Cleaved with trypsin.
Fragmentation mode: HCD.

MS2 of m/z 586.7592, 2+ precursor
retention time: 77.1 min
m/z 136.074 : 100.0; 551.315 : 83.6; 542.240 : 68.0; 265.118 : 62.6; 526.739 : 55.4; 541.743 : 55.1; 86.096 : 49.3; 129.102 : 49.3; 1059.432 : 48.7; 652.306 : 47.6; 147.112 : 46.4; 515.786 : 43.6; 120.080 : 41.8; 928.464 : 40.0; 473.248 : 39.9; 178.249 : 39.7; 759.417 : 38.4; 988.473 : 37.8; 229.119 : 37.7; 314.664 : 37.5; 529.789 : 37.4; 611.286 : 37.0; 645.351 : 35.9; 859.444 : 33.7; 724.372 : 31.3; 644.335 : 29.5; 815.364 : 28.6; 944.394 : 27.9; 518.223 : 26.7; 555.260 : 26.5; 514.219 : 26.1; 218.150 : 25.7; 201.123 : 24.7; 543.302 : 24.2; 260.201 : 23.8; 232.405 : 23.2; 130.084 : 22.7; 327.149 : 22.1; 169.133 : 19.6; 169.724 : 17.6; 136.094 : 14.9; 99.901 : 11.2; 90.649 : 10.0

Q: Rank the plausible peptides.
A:
#1 IDEYGDDFAK	very strong, 99%

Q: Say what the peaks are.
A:
86.096 Imm-L/I
120.080 Imm-F
129.102 y1-H2O
130.084 y1-NH3
136.074 Imm-Y
147.112 y1
201.123 a2
218.150 y2
229.119 b2
652.306 y6
815.364 y7
944.394 y8
1059.432 y9

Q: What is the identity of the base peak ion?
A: At m/z 136.074 the ion is Imm-Y, which denotes the immonium ion of tyrosine.

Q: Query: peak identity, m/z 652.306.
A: mz=652.306; ion=y6; description=the last 6 residues (GDDFAK), charge 1+

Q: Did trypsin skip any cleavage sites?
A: None were missed.